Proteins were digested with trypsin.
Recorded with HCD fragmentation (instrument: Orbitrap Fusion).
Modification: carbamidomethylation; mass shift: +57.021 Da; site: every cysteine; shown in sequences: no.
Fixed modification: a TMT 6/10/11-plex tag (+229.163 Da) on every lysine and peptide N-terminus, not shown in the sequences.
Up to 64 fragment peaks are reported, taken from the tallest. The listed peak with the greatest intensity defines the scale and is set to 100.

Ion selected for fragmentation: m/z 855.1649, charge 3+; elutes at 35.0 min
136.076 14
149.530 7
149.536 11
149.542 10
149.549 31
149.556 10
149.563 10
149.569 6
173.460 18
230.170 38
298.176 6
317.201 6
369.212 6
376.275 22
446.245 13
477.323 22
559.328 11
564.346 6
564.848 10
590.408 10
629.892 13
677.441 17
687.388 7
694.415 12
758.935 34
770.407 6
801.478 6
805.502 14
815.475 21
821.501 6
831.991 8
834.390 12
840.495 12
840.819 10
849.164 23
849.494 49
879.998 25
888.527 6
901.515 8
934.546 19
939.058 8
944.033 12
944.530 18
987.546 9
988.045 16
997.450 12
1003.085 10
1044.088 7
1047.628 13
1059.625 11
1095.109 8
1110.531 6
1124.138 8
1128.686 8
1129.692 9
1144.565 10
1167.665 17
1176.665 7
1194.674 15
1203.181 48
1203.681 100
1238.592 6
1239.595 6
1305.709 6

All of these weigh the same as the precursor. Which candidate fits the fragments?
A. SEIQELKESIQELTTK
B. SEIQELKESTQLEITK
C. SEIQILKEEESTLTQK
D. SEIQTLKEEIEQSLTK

Choice D (SEIQTLKEEIEQSLTK).

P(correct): 0.99
Annotation:
precursor-NH3(3+): 849.49
tag ion: 230.17
b9(2+): 758.94
b11(2+): 880.00
precursor-H2O(3+): 849.16
y2: 477.32
y1: 376.28
b10(2+): 815.48
y6: 934.55
b12(2+) iso1: 944.53
y4: 677.44
b13(2+) iso1: 988.05
y5: 805.50
y7: 1047.63
b2: 446.25
b7(2+): 629.89
b8(2+): 694.42
b12(2+): 944.03
y14(2+): 1059.63
b3: 559.33
y3: 590.41
y13(2+): 1003.09
b13(2+): 987.55
y12(2+): 939.06
y15(2+): 1124.14
b6: 901.52
y10(2+): 831.99
y8: 1176.67
b14(2+): 1044.09
b4: 687.39
y9: 1305.71
y11(2+): 888.53
b1: 317.20